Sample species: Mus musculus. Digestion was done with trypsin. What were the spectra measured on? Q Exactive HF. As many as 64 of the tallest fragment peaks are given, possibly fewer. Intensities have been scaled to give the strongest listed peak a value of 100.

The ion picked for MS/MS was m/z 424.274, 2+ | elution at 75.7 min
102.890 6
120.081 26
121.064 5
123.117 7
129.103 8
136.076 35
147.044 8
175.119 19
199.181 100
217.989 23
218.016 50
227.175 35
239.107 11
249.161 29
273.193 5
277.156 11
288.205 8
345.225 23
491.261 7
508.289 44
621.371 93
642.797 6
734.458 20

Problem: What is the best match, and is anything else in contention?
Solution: LLLYGLR (confident, 99%)

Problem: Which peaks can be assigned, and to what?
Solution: 175.119 y1 +R | 288.205 y2 +L | 345.225 y3 +G | 508.289 y4 +Y | 621.371 y5 +L | 734.458 y6 +L | 227.175 b2 +LL | 491.261 y4-NH3 | 199.181 a2 | 249.161 LY-CO internal | 277.156 LY internal | 136.076 immonium Y